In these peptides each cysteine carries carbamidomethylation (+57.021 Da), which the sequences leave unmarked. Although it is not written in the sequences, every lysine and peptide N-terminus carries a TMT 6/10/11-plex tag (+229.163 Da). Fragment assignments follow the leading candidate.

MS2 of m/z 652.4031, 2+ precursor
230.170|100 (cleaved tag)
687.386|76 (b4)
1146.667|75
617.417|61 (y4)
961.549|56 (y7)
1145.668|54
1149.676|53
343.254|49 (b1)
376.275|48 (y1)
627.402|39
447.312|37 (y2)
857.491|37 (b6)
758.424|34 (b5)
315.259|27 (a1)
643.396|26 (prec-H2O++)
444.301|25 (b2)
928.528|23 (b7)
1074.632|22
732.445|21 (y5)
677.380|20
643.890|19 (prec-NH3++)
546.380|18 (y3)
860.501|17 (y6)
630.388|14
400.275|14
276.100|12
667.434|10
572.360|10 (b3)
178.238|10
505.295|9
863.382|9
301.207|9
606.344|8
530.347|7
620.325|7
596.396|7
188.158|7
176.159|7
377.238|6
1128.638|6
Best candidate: LTQDAVAK, probability 0.99
PTMs: only the fixed ones | Molecular formula: C52[13C]8H104N12[15N]2O17 | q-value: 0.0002 | Measured neutral mass: 1302.792 Da

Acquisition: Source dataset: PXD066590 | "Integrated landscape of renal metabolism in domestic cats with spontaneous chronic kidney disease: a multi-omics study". The sample analysed here came from Felis catus. Experimental condition: material: kidney cortex. Enzyme used for proteolysis: trypsin. What were the spectra measured on? Orbitrap Fusion Lumos.